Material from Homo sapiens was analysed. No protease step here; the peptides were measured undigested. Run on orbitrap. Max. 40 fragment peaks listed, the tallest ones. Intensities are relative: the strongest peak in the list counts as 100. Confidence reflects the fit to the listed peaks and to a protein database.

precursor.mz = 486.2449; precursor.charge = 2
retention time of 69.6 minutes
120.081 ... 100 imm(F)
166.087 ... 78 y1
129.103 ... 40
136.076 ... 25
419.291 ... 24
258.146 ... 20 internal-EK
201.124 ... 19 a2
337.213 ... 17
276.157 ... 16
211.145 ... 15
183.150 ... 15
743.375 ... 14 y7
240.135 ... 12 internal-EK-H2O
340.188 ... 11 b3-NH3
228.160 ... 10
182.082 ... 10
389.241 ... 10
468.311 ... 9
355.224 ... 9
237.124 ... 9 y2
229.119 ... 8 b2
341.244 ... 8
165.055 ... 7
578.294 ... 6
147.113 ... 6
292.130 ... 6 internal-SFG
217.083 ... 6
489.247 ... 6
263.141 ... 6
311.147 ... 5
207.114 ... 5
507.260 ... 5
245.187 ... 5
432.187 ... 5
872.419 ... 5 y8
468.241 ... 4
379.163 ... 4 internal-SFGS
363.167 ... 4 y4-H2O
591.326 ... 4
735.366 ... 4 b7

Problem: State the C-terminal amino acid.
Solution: Phenylalanine (F).

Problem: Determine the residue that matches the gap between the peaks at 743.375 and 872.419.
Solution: The distance between the peaks is 129.044, which fits the residue mass of glutamate (E), 129.043.

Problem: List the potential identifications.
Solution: VEKSFGSAF - firm

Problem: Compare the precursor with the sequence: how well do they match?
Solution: The computed m/z is 486.2453; the error is therefore -0.8 ppm.

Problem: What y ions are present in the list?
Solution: y1, y2, y7 and y8.

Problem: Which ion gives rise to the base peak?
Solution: The ion at m/z 120.081 is imm(F), corresponding to the immonium ion of phenylalanine.